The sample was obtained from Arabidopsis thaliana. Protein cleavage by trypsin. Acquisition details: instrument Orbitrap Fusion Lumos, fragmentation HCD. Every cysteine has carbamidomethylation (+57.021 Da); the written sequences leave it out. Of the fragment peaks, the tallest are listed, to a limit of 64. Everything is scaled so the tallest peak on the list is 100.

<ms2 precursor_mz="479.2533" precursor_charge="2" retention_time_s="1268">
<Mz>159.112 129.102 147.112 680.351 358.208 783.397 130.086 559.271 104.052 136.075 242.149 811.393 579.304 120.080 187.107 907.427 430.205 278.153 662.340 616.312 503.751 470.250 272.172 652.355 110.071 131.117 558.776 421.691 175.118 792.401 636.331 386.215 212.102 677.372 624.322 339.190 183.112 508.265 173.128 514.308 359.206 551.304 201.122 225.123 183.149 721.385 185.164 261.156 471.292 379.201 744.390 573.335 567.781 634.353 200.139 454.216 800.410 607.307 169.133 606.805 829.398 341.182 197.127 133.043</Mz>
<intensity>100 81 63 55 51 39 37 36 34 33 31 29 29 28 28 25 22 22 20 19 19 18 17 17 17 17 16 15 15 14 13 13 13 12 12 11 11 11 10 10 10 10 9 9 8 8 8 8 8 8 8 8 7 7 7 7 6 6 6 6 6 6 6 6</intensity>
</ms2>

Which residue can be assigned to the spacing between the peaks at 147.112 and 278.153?
The gap equals 131.041 and corresponds to methionine (M), which has a residue mass of 131.040.

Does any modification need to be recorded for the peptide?
None.

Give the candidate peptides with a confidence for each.
RFGFATMK
Probability: 90%

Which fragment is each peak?
M immonium at 104.05, F immonium at 120.08, y1-H2O at 129.10, y1-NH3 at 130.09, y1 at 147.11, y2 at 278.15, y3 at 379.20, parent-H2O 2+ at 470.25, b4 at 508.27, b5 at 579.30, a6 at 652.36, b6-H2O at 662.34, b6 at 680.35, a7 at 783.40, b7 at 811.39

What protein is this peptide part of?
Small ribosomal subunit protein cS22 (PSRP2, Q8VYM4), residues 118 to 125 (shared; other genes: 2).

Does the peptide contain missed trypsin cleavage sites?
1, located after R1.

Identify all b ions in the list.
b4, b5, b6 and b7.